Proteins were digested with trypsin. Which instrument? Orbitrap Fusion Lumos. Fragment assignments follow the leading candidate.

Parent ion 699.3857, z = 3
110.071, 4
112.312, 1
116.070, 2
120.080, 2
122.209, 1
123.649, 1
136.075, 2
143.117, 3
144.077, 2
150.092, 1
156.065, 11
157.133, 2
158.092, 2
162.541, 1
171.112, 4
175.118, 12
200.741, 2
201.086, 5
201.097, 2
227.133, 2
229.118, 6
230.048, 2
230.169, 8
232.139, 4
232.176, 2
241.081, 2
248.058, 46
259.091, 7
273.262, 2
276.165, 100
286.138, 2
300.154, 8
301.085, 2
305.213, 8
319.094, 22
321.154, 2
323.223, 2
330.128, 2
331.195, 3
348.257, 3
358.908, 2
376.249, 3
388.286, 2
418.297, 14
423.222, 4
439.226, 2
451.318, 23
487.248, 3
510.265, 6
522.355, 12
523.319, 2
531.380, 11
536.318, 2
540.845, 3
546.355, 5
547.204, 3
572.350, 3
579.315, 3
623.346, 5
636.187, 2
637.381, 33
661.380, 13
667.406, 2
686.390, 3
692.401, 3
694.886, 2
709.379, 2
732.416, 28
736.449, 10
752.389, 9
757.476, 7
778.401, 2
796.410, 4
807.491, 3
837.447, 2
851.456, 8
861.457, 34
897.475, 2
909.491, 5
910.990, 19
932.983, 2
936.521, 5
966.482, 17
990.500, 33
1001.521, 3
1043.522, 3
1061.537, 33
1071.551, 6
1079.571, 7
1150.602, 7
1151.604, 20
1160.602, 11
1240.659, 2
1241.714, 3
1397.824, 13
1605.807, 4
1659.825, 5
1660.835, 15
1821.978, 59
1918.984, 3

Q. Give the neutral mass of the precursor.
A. With 1.00728 as the proton mass, (m/z − 1.00728) × 3 = 2095.135 Da.

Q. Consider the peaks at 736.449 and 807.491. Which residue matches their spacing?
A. Here the gap is 71.042, a match for alanine (A) with its residue mass of 71.037.

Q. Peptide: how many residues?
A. The peptide has 14 residues.

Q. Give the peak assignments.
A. y1+ +K[TMTpro] at 451.318; y2+ +A at 522.355; y3+ +N[Deamidated] at 637.381; y4+ +V at 736.449; y5+ +A at 807.491; y6+ +E at 936.521; b1+ +[TMTpro]-L at 418.297; b2+ +Q at 546.355; b3+ +D at 661.380; b4+ +A at 732.416; b5+ +E at 861.457; b6+ +E at 990.500; b7+ +A at 1061.537; b8+ +V at 1160.602; y11-H2O++ at 709.379; y13-H2O+ at 1660.835; b7-H2O+ at 1043.522; internal AVN[Deamidated] at 286.138; internal EAV at 300.154; internal AEE at 330.128; tag ion at 305.213

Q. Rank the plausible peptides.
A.
1. [TMTpro]-LQDAEEAVEAVN[Deamidated]AK[TMTpro] (almost certain)

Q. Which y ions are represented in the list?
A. y1, y2, y3, y4, y5 and y6.

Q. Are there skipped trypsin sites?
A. It has none.